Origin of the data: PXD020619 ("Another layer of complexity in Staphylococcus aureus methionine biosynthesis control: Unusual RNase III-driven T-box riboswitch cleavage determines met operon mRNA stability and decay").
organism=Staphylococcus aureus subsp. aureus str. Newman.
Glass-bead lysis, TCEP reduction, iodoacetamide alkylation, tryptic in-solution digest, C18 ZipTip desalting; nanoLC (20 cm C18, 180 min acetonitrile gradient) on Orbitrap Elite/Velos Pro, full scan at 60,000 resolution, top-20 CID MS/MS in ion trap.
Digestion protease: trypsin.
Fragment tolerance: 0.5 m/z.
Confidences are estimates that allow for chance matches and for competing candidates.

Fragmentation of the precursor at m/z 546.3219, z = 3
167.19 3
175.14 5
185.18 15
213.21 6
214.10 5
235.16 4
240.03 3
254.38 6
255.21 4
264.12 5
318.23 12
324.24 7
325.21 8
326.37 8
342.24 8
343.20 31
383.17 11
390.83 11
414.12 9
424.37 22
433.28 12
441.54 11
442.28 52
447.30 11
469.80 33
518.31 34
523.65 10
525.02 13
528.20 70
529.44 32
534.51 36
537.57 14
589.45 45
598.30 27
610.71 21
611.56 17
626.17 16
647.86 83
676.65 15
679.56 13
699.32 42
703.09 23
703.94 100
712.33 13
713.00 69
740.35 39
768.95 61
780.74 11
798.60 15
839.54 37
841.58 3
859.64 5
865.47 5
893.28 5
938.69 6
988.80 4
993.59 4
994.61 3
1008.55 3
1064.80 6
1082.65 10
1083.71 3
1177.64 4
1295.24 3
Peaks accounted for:
185.18 y1
343.20 y3
442.28 y4
699.32 y7
798.60 y8
713.00 y14^2
213.21 b2
441.54 b4
740.35 b7
839.54 b8
938.69 b9
469.80 b9^2
1082.65 b11
598.30 b12^2
647.86 b13^2
676.65 b14^2
167.19 y1-H2O
325.21 y3-H2O
390.83 y8-H2O^2
1008.55 y10-H2O
1177.64 b12-H2O
589.45 b12-H2O^2
1083.71 b11 M+1
Peptide candidates:
* LVLDGIEVVGSLVGTR(+10.01) 99%
PTMs: a heavy SILAC label on R16; Elemental formula: C66[13C]6H127N15[15N]4O23; Mass error: +0.2 ppm; Share of listed intensity explained: 47%; Bonds covered: 10 of 15; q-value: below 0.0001; Species: Staphylococcus aureus; Neutral mass: 1635.944 Da